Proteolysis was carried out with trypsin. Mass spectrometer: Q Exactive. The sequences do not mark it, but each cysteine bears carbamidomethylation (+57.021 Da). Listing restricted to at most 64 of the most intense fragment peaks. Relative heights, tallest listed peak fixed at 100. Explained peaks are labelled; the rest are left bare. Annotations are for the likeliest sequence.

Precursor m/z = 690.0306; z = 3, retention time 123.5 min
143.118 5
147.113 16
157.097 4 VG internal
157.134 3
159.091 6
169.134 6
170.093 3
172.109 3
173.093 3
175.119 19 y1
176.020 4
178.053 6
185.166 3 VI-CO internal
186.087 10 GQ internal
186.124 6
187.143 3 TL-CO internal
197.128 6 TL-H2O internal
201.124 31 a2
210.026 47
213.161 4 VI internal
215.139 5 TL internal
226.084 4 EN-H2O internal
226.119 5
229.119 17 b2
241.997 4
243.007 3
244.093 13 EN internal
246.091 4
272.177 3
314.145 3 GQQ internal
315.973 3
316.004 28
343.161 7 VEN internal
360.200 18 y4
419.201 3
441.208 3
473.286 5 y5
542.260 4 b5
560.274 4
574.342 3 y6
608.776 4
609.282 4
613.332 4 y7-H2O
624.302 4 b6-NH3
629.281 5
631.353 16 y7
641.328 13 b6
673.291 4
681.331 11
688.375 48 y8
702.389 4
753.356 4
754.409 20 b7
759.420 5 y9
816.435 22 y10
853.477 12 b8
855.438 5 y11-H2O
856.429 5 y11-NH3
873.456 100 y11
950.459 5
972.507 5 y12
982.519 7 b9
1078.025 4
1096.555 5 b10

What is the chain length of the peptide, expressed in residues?
Its length is 22 residues.

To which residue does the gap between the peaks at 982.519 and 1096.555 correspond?
Gap of 114.036 observed, consistent with residue mass 114.043 for asparagine (N).

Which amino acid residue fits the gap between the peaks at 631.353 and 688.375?
The separation is 57.022, consistent with glycine (G) at residue mass 57.021.

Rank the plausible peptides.
DLGQQVIVENVGGAGGTLGAGR (99%)